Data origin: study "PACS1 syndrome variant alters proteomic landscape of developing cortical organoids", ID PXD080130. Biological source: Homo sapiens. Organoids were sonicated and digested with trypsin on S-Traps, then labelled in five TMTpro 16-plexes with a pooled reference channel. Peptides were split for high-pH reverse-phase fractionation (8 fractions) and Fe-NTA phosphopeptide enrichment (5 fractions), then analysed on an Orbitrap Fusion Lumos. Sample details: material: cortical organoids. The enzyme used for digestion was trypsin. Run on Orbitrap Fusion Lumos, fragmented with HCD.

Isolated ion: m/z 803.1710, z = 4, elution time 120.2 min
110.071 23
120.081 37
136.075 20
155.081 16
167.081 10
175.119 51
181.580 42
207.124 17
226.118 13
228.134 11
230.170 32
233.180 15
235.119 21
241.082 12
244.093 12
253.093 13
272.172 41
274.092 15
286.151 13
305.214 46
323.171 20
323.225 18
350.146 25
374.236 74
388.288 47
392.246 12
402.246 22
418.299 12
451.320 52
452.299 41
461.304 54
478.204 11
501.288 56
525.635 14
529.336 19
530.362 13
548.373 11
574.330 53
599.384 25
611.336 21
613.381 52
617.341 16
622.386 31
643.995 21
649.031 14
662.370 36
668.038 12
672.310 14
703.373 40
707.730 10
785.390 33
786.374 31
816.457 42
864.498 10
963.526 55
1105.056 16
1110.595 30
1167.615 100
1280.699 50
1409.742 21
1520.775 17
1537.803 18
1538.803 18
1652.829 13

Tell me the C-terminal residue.
Arginine [R].

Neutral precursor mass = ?
The calculation (m/z − 1.00728) × 4 returns 3208.655 Da.

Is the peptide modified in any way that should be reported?
Yes, the following: a TMTpro tag on the N-terminus, phosphorylation on S1 and a TMTpro tag on K3.

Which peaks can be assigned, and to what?
ion	m/z
y10	1167.615
b3^2	501.288
y8	963.526
y5	574.330
b7-98^2	613.381
y1	175.119
y11	1280.699
whole tag	305.214
y7	816.457
b3-98^2	452.299
y6	703.373
imm(F)	120.081
b7^2	662.370
y9	1110.595
internal PHD	350.146
imm(H)	110.071
y12	1409.742
internal PH	235.119
b12^3	643.995
internal PGPA	323.171
b5-98^2	529.336
y13 isotope	1538.803
y13	1537.803
y13-17	1520.775
internal PH-28	207.124
y20^2	1105.056
internal PG	155.081
internal PK(+304.21)	530.362
y14	1652.829
y2-17	286.151
internal GPA	226.118
internal HD	253.093
internal DQ	244.093
internal PHDQ	478.204

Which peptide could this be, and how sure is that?
(+304.21)-S(+79.97)PK(+304.21)PGPAPHDQELGFFLETGLQR
Reliability: secure, 99%

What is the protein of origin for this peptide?
Tetratricopeptide repeat protein 7B (TTC7B, Q86TV6), residues 202 to 224.

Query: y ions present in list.
y1, y5, y6, y7, y8, y9, y10, y11, y12, y13, y14 and y20.